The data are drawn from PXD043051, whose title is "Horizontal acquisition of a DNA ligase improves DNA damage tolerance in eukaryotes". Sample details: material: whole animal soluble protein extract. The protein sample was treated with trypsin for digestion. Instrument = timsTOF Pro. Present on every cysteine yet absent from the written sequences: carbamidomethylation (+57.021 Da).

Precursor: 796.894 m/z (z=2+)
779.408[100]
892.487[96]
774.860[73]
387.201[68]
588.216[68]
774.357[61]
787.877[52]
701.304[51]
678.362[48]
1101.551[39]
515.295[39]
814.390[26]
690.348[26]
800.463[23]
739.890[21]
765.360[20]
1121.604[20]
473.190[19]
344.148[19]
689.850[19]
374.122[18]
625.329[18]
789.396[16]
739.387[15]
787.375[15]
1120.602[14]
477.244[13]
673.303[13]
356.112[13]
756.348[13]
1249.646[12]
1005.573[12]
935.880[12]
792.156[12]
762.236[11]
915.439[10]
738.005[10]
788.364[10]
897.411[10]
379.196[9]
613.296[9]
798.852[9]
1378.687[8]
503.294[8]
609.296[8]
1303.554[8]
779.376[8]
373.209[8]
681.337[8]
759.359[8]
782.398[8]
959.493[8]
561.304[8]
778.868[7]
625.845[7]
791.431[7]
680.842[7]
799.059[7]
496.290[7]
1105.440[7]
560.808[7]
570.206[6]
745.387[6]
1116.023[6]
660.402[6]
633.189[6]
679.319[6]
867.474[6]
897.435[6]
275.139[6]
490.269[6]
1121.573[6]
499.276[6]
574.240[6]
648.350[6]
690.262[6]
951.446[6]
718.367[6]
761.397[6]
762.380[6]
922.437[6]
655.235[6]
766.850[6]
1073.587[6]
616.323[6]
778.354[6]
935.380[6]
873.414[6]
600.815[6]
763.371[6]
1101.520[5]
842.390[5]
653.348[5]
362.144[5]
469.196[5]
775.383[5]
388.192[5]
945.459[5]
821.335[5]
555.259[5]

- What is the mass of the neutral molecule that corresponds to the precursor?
  1591.773 Da = 2 × (m/z − 1.00728).

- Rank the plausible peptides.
  DVEEDILTYKPDR
Certainty: 99%

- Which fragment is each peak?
  344.148 b3; 356.112 int. EED-H2O; 374.122 int. EED; 387.201 y3; 473.190 b4; 490.269 int. TYKP; 503.294 y8^2+; 515.295 y4; 560.808 y9^2+; 570.206 b5-H2O; 588.216 b5; 616.323 y10-H2O^2+; 625.329 y10^2+; 673.303 a6; 678.362 y5; 680.842 y11-H2O^2+; 681.337 y11-NH3^2+; 689.850 y11^2+; 690.348 y11^2+ isotope; 701.304 b6; 739.387 y12^2+; 739.890 y12^2+ isotope; 761.397 y6-H2O; 762.380 y6-NH3; 779.408 y6; 814.390 b7; 892.487 y7; 897.411 b8-H2O; 915.439 b8; 1005.573 y8; 1120.602 y9; 1249.646 y10; 1378.687 y11

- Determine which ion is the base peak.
  That peak, m/z 779.408, is y6: the last 6 residues (TYKPDR), charge 1+.

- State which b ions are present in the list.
  b3, b4, b5, b6, b7 and b8.